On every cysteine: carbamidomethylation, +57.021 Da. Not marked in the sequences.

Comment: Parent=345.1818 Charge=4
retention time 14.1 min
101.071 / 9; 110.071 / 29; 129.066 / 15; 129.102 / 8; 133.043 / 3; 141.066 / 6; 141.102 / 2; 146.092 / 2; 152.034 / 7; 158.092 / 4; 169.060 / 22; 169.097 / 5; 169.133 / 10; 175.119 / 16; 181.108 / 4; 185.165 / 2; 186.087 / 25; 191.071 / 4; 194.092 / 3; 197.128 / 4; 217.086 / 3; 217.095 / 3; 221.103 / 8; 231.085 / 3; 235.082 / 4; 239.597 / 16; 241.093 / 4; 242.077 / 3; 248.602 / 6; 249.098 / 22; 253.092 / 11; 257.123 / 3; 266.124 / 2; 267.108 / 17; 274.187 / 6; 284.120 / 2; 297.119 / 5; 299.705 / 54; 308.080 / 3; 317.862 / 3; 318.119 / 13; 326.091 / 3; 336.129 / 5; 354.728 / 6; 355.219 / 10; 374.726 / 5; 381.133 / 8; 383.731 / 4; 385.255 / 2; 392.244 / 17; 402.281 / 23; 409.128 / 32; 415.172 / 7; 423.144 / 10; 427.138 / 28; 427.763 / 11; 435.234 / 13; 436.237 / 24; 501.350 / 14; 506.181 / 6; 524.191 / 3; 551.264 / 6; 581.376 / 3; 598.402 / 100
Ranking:
1. EHCPAGQPVKVR (confidence 99%)
Mods: only the fixed ones; Precursor error: -0.2 ppm; Protein's organism: Homo sapiens; Order not fixed by the main ion series: E1-H2, G6-Q7
Ion assignments: 598.402 y5; 299.705 y5++; 409.128 b3-H2O; 110.071 Imm-H; 427.138 b3; 186.087 GQ internal; 402.281 y3; 249.098 b2-H2O; 267.108 b2; 392.244 y7++; 175.119 y1; 129.066 AG internal; 501.350 y4; 427.763 y8++; 169.133 PV-CO internal; 355.219 y6-NH3++; 101.071 Imm-Q; 274.187 y2; 506.181 b4-H2O; 169.097 PA internal; 158.092 y1-NH3; 197.128 PV internal; 383.731 y7-NH3++; 581.376 y5-NH3; 133.043 Imm-C(cam); 524.191 b4; 317.862 y9+++; 257.123 AGQ internal; 141.102 PA-CO internal; 385.255 y3-NH3

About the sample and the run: The biological material was derived from Homo sapiens. Recorded for this sample: strain: HEK293T; material: cells. Enzyme used for proteolysis: trypsin. Which fragmentation method? HCD.